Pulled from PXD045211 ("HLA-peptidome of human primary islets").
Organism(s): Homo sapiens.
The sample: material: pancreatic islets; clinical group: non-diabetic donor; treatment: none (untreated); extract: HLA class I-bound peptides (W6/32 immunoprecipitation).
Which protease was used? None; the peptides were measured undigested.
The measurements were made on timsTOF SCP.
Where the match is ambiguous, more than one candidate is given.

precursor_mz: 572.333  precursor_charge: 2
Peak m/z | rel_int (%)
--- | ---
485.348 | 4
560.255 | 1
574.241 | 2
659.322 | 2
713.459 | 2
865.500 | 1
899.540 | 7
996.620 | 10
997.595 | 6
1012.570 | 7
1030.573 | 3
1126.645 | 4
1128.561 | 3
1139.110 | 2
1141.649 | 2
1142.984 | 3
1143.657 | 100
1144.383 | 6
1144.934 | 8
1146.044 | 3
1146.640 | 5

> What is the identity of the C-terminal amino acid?
The residue is leucine or isoleucine (L/I).

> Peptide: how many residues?
Number of residues: 9.

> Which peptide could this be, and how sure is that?
FPWEVPKKL
Certainty: 0.99

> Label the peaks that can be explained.
485.35 → y4
713.46 → y6
899.54 → y7
560.26 → b4
659.32 → b5
1012.57 → b8
1143.66 → p

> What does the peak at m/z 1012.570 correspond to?
At m/z 1012.570 the ion is b8, which denotes the first 8 residues (FPWEVPKK), charge 1+.

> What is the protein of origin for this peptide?
S-adenosylmethionine synthase isoform type-2 (MAT2A, P31153), residues 385 to 393.

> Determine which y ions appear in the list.
y4, y6 and y7.